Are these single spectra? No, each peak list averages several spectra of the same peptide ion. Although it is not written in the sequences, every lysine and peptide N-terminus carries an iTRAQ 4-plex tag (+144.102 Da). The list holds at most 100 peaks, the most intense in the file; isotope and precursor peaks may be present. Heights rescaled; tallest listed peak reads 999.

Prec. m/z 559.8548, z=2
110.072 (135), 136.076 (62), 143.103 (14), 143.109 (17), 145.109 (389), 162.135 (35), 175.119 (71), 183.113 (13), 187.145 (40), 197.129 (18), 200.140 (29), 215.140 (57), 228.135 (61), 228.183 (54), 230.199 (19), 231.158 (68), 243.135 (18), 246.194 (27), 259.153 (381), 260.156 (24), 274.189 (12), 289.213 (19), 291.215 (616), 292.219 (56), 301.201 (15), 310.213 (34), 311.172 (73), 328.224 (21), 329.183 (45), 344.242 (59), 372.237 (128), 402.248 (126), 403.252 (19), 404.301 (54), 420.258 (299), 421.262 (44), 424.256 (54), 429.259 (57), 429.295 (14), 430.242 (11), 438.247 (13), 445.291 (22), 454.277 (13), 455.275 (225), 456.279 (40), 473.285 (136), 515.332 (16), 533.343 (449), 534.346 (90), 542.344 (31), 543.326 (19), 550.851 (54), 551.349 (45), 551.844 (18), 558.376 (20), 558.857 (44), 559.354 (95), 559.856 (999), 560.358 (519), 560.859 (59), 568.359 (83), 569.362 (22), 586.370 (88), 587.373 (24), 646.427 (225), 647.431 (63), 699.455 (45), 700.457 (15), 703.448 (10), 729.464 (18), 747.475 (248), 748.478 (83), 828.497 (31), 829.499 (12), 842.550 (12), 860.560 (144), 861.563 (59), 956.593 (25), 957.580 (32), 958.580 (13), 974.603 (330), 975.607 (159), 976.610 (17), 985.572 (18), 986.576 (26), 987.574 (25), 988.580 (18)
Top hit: NLTILEK
How sure: 99%
PTMs: only the fixed ones
Chemical formula: C45[13C]6H91N11[15N]2O14
Intensity explained: 78%
Interpreted peaks: 291.215 y1, 420.258 y2, 533.343 y3, 646.427 y4, 747.475 y5, 860.560 y6, 259.153 b1, 372.237 b2, 473.285 b3, 586.370 b4, 699.455 b5, 828.497 b6, 274.189 y1-17, 402.248 y2-18, 515.332 y3-18, 729.464 y5-18, 842.550 y6-18, 455.275 b3-18, 568.359 b4-18, 231.158 a1, 344.242 a2, 445.291 a3, 558.376 a4, 550.851 precursor-18^2+, 559.856 precursor^2+, 187.145 int LT-28, 197.129 int LT-18, 215.140 int LT, 243.135 int LE, 310.213 int LTI-18, 328.224 int LTI, 145.109 whole tag, 260.156 b1 isotope, 292.219 y1 isotope, 403.252 y2-18 isotope, 421.262 y2 isotope, 456.279 b3-18 isotope, 534.346 y3 isotope, 551.349 precursor-18^2+ isotope, 551.844 precursor-18^2+ 2nd isotope, 560.358 precursor^2+ isotope, 560.859 precursor^2+ 2nd isotope, 569.362 b4-18 isotope, 587.373 b4 isotope, 647.431 y4 isotope, 700.457 b5 isotope, 748.478 y5 isotope, 829.499 b6 isotope, 861.563 y6 isotope

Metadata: The sample was sourced from Plasmodium falciparum. Dissociation method: HCD.